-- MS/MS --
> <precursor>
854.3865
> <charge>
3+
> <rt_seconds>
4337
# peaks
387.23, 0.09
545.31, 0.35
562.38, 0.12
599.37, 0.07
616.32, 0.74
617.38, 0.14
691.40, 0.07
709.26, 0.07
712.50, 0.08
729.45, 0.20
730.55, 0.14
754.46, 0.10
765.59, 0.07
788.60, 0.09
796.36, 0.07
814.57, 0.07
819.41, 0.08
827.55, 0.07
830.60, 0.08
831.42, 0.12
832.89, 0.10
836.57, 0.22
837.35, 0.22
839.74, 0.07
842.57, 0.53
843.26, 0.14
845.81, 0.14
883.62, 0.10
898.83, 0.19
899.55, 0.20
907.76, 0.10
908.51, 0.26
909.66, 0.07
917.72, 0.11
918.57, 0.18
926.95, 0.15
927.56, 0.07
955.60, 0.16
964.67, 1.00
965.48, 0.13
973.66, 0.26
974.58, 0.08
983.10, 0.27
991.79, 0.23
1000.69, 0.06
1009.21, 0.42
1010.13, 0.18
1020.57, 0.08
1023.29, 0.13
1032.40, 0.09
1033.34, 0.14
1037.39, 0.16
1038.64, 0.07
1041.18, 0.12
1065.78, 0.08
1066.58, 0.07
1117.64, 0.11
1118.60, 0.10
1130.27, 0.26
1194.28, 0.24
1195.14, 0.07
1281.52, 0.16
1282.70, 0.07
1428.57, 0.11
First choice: EYGMVESQIDEFTDSTIANQQR (99%)
Modified residues: none; Elemental formula: C107H165N29O42S; Monoisotopic mass: 2560.1388 Da; Share of listed intensity explained: 52%; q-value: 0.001; Protein: 4-hydroxybutyrate dehydrogenase (4-hydroxybutanoate:NAD+ oxidoreductase) (4hbD, Q185L3); Protein positions: 329-350; Organism: Clostridioides difficile
Marked peaks:
- b17-H2O²⁺, 964.67
- y5, 616.32
- b18²⁺, 1009.21
- y4, 545.31
- b17²⁺, 973.66
- b20²⁺, 1130.27
- b21²⁺, 1194.28
- y17²⁺, 991.79
- y6, 729.45
- y8-H2O, 899.55
- b9, 1037.39
- b11, 1281.52
- y16²⁺, 926.95
- y5 isotope, 617.38
- y18²⁺, 1041.18
- b12, 1428.57
- y15²⁺, 883.62
- y14²⁺, 819.41
- y7, 830.60
- y6-NH3, 712.50
- b6, 709.26
- y5-NH3, 599.37
- b7, 796.36
- b6-H2O, 691.40
- b13²⁺, 765.59
- b11 isotope, 1282.70

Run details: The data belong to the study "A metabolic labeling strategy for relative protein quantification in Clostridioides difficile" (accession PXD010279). In terms of species, the sample is from Clostridioides difficile 630. The study establishes 15N metabolic labeling for relative protein quantification in Clostridioides difficile 630Δerm. Cytosolic proteomes of cells grown in complex medium (BHI) and two minimal media (CDMM, CDCM), harvested in late exponential and early stationary phase in biological triplicates, were spiked with a 15N-labelled heavy standard and compared with label-free quantification (NSAF, LFQ). Sample conditions: strain: 630Δerm; material: cells; extract: cytosolic protein fraction; medium: brain heart infusion (BHI) complex medium; time: late exponential phase; internal standard: 15N-labelled cells grown on 15N-CDCM. The protein sample was treated with trypsin for digestion. Run on LTQ Orbitrap Velos, fragmented with CID. Expect fragment mass errors of up to 0.5 m/z.